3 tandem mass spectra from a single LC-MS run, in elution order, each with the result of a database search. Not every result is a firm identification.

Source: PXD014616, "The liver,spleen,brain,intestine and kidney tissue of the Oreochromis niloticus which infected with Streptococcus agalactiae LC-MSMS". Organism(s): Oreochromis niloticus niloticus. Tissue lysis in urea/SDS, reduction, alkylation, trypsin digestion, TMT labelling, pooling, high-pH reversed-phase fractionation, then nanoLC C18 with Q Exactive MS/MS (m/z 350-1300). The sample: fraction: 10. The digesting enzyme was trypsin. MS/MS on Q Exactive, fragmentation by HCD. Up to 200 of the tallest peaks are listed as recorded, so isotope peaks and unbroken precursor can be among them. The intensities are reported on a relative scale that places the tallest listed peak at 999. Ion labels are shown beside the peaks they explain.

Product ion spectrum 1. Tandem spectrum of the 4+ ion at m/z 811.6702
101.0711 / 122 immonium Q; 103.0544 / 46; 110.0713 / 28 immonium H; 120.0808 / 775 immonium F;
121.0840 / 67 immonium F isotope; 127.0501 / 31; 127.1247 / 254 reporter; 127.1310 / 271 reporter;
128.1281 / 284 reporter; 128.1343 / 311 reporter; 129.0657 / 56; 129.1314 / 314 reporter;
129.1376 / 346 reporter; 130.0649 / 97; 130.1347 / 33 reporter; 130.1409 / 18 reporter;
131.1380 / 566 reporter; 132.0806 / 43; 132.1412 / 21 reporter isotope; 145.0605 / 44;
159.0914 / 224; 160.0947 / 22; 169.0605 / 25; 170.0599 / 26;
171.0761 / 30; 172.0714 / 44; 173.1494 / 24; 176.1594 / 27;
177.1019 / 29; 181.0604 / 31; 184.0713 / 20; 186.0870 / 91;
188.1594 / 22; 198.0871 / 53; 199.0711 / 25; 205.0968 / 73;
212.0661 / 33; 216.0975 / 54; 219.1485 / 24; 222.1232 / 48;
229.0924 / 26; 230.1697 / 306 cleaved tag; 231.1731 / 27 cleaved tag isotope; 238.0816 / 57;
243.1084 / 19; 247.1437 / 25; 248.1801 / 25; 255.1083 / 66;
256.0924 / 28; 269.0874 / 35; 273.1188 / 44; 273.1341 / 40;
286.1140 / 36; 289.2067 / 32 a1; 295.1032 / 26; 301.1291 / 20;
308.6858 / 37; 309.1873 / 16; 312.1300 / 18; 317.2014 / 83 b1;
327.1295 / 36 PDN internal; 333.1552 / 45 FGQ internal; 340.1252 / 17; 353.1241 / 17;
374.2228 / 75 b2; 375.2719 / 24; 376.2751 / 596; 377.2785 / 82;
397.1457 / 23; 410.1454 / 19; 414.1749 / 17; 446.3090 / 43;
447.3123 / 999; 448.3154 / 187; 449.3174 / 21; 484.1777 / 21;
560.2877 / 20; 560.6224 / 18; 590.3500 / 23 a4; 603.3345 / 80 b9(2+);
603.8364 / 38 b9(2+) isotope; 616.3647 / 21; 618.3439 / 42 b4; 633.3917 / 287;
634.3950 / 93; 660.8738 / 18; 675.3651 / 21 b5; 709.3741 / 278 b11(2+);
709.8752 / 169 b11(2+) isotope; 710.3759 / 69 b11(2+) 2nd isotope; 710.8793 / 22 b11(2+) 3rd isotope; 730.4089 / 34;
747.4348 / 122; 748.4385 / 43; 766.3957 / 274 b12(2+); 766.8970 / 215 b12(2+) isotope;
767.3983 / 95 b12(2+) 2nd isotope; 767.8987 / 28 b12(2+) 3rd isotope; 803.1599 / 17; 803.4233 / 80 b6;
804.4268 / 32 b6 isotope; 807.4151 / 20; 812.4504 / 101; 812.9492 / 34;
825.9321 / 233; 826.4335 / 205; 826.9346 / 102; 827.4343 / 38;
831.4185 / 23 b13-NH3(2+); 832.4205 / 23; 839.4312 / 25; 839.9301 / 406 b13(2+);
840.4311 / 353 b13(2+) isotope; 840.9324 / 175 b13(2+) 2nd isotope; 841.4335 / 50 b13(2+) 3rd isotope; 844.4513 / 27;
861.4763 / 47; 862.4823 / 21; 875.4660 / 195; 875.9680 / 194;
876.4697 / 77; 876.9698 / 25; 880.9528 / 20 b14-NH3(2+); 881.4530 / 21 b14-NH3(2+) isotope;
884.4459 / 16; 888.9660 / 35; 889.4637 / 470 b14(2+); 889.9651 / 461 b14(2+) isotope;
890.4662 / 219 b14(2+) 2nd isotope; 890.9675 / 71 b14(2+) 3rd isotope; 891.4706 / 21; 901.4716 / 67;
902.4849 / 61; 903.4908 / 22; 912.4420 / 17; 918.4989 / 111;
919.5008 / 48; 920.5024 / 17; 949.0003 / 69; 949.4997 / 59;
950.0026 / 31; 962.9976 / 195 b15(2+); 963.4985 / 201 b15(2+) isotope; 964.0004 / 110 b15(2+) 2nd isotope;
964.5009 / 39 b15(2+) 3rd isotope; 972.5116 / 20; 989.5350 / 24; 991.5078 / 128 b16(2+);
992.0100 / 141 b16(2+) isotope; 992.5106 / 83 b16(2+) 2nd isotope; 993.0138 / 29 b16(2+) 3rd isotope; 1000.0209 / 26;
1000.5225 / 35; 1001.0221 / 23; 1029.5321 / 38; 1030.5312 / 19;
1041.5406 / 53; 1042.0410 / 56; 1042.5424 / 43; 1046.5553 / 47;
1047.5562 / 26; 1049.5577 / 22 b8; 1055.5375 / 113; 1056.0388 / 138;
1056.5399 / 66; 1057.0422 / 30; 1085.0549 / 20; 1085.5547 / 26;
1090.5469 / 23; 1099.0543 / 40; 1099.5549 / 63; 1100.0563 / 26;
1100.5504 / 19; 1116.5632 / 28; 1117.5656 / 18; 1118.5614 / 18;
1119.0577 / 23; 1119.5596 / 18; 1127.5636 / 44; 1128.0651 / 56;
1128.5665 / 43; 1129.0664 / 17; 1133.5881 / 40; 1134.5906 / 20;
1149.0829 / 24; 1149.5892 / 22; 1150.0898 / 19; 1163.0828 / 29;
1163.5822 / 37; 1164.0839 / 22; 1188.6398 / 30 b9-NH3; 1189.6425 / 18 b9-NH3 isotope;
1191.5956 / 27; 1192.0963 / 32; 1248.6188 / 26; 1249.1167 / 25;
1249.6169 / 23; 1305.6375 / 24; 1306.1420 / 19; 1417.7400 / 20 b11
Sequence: (tmt)-SGPFGQVFRPDNFVFGEEHGRDLLHR selected as M+1
Certainty: almost certain, 99%
PTMs: a TMT 6/10/11-plex tag on the N-terminus | Matched intensity: 52% | Bonds covered: 13 of 25 | Organism: Oreochromis niloticus | Order not fixed by the main ion series: P3-F4, V7-F8, P10-D11, E17-R26

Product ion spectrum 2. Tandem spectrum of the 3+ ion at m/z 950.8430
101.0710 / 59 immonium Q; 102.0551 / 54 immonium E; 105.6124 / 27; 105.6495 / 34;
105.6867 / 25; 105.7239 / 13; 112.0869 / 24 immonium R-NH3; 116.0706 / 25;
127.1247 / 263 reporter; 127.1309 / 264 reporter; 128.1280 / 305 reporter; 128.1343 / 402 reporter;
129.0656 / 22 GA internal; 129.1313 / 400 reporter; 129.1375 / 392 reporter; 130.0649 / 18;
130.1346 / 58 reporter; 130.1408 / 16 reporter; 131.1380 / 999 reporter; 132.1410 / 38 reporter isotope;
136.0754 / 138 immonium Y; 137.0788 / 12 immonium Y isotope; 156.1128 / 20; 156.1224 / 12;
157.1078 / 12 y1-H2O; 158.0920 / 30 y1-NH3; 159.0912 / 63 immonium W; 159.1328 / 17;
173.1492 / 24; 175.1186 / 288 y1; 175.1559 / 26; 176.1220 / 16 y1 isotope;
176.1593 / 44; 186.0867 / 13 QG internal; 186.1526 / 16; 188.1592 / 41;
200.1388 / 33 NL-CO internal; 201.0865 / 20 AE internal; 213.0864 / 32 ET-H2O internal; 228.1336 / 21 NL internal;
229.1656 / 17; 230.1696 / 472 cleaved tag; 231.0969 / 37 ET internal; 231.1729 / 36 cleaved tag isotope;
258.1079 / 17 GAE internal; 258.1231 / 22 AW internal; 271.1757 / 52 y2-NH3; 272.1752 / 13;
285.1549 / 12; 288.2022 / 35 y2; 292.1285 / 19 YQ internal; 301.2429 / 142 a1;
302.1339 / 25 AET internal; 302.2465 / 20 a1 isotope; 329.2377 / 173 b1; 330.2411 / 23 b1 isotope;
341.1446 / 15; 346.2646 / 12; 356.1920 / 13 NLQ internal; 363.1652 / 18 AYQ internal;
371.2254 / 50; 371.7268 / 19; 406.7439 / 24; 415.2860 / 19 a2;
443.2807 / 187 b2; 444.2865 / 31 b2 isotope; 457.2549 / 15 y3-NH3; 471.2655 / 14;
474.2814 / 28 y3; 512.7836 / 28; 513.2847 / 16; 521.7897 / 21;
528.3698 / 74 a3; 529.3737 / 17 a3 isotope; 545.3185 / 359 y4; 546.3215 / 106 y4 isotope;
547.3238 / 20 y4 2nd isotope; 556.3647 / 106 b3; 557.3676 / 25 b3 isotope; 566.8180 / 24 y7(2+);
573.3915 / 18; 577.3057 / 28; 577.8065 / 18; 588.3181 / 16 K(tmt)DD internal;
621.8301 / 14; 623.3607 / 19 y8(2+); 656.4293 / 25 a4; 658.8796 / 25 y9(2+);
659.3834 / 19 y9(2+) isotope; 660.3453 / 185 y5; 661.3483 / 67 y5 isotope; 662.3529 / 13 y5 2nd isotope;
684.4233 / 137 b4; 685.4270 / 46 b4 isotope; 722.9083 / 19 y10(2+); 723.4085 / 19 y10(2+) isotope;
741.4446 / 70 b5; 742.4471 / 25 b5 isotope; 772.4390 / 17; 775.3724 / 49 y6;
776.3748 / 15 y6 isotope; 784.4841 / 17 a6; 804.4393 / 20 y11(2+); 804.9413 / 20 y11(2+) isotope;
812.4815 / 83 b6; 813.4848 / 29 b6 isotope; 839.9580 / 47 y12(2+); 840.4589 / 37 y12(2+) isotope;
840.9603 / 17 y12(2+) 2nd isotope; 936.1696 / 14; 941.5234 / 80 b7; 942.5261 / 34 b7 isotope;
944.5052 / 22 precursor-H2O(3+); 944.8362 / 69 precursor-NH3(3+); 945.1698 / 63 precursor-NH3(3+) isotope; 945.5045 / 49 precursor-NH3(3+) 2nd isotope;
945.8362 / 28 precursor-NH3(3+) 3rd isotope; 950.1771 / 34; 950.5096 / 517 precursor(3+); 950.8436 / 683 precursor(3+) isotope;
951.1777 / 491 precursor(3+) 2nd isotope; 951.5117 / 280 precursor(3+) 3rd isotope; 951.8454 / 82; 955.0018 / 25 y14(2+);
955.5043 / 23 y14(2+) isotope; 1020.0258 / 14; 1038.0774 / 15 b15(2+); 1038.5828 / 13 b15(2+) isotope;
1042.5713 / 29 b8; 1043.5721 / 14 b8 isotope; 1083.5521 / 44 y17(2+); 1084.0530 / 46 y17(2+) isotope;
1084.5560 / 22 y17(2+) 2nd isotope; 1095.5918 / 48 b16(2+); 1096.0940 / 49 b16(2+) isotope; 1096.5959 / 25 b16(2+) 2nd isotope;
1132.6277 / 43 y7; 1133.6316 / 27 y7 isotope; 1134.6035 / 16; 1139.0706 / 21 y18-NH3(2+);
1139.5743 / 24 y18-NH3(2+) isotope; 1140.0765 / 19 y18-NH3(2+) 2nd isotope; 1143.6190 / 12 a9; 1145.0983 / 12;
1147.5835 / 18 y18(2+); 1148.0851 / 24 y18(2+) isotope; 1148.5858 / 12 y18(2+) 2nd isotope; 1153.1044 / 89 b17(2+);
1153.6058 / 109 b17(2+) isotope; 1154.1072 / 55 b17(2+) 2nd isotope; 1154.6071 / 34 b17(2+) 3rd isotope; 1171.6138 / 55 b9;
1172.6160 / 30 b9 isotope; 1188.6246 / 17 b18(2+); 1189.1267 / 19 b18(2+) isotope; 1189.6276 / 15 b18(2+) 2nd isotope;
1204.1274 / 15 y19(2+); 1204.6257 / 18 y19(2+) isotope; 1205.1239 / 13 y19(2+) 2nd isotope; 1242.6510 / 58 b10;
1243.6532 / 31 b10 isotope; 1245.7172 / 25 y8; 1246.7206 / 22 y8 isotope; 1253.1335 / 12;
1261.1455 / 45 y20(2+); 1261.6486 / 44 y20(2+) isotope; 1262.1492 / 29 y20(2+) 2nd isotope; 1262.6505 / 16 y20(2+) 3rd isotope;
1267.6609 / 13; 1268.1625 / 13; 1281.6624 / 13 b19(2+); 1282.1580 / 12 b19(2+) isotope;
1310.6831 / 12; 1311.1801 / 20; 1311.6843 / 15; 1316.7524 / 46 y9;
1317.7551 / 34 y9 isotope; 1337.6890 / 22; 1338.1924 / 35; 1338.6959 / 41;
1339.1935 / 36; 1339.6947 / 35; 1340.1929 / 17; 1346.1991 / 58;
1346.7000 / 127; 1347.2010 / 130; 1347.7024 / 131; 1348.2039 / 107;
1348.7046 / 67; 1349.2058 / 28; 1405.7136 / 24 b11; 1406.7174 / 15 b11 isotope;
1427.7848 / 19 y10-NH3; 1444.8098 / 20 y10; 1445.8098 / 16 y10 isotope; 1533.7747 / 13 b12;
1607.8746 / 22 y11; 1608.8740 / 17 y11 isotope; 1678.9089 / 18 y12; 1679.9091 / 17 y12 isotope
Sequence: (tmt)-VNLQGAETEAYQAIK(tmt)DDAWLR selected as M+1
Certainty: almost certain, 99%
PTMs: a TMT 6/10/11-plex tag on the N-terminus and a TMT 6/10/11-plex tag on K15 | Matched intensity: 86% | Bonds covered: 20 of 20 | Organism: Oreochromis niloticus | Order not fixed by the main ion series: none

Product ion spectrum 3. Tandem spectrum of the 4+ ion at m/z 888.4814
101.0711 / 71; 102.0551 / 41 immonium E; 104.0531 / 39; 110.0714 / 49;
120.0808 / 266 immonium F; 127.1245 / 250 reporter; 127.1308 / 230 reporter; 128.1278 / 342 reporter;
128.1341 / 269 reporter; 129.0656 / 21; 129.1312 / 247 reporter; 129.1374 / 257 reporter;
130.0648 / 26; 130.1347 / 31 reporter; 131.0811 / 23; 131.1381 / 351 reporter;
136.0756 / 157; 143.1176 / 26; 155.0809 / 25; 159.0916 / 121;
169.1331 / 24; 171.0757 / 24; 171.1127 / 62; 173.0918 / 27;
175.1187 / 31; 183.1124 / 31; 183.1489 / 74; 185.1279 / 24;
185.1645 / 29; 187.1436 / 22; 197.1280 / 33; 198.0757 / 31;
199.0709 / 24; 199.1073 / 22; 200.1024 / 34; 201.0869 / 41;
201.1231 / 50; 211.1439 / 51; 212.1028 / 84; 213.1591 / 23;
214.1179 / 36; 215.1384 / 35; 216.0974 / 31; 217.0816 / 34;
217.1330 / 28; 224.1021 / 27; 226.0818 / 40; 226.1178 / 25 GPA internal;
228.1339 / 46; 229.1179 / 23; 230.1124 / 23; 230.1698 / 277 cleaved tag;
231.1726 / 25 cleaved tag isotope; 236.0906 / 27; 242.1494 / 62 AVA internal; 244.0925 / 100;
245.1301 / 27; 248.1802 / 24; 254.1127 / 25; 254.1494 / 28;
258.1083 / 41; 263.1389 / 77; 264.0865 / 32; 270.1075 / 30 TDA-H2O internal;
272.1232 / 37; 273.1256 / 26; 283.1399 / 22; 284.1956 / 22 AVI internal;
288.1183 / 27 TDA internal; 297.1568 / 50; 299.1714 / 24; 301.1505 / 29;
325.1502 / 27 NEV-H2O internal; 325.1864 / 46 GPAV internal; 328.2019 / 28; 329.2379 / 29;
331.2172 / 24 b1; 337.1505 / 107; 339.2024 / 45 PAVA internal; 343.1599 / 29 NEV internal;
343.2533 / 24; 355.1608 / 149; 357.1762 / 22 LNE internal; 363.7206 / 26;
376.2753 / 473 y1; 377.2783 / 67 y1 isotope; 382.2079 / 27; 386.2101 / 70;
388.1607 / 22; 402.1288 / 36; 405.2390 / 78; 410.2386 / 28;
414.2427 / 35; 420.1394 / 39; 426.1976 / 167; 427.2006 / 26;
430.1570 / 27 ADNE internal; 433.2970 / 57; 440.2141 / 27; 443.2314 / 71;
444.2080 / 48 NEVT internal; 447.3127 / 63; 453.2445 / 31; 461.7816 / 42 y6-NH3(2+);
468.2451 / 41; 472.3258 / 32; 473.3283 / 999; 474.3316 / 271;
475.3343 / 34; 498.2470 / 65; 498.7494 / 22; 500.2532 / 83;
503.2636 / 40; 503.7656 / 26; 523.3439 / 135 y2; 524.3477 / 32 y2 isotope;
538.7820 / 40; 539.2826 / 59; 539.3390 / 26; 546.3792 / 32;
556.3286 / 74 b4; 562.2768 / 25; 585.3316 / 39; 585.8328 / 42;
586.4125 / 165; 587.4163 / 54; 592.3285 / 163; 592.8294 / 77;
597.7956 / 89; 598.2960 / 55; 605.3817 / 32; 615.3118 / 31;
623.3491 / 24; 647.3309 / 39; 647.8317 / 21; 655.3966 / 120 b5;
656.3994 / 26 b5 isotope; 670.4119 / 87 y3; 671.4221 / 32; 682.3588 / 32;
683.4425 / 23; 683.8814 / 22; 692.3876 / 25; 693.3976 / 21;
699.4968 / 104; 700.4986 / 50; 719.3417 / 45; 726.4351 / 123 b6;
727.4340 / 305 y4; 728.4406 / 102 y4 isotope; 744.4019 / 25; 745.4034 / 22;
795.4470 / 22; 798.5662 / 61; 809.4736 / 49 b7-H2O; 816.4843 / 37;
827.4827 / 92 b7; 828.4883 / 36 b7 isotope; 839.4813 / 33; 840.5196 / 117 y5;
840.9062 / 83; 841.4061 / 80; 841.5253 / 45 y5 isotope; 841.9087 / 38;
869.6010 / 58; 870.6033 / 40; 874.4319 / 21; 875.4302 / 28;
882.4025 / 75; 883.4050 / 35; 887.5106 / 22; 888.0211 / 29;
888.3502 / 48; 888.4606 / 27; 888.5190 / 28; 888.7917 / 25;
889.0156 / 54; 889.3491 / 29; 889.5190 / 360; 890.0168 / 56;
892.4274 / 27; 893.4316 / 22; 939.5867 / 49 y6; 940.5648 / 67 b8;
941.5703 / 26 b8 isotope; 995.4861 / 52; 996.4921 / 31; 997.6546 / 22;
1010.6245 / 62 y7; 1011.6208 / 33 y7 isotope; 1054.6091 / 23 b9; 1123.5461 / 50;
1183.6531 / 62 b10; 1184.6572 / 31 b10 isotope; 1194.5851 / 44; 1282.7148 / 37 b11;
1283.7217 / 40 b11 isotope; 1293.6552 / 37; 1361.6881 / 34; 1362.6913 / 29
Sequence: (tmt)-TGPAVATLNEVTDAESLIADNEVAVIGFFK(tmt) selected as M+1
Certainty: more likely than not, 75%
Close rivals: (tmt)-TGPAVATLNEVTDAESLIADN(deam)EVAVIGFFK(tmt) (less likely, 10%)
The extra dalton could be deamidation or an isotope peak.
Organism: Oreochromis niloticus